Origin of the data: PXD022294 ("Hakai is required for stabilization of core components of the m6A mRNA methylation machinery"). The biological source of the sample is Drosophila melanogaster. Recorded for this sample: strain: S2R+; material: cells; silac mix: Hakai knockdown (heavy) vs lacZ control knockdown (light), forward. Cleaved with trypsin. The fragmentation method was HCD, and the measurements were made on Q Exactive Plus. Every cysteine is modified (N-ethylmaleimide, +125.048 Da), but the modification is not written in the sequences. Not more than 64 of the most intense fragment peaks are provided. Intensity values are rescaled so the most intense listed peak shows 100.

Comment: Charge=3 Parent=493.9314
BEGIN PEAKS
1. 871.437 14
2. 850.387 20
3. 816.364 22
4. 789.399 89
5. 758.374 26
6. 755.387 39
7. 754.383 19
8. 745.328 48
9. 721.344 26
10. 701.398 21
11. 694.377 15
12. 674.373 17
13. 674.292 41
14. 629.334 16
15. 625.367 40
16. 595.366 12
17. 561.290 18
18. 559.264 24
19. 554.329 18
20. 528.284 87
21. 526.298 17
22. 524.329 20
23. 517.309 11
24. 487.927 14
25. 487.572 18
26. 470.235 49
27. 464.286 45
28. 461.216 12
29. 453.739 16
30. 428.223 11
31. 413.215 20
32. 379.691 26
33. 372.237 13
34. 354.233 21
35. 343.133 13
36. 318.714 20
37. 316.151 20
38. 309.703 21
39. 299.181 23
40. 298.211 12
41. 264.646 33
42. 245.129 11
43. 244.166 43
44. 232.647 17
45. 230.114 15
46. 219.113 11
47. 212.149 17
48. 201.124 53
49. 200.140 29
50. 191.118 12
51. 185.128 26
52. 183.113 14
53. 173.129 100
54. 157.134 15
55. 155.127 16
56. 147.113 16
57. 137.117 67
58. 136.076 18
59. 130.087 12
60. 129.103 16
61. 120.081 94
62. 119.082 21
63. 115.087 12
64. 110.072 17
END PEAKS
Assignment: K[Label:13C(6)15N(2)]K[Label:13C(6)15N(2)]PFFAADMESGK[Label:13C(6)15N(2)]
Estimated confidence: almost certain, 99%
Modified residues: a heavy SILAC label on K1, a heavy SILAC label on K2 and a heavy SILAC label on K13; Molecular formula: C48[13C]18H102N10[15N]6O19S; Mass error: +4.7 ppm; Matched intensity: 22%; Backbone bonds with an ion: 9 of 12; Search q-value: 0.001; Protein match: Lariat debranching enzyme (ldbr, Q9VSD7); Protein positions: 192-204; Precursor neutral mass: 1478.772 Da
Peak annotations: [(120.081, "immonium F"), (137.117, "b2^2"), (155.127, "y1"), (212.149, "y2"), (299.181, "y3"), (428.223, "y4"), (487.927, "precursor-H2O^3"), (559.264, "y5"), (674.292, "y6"), (745.328, "y7"), (816.364, "y8")]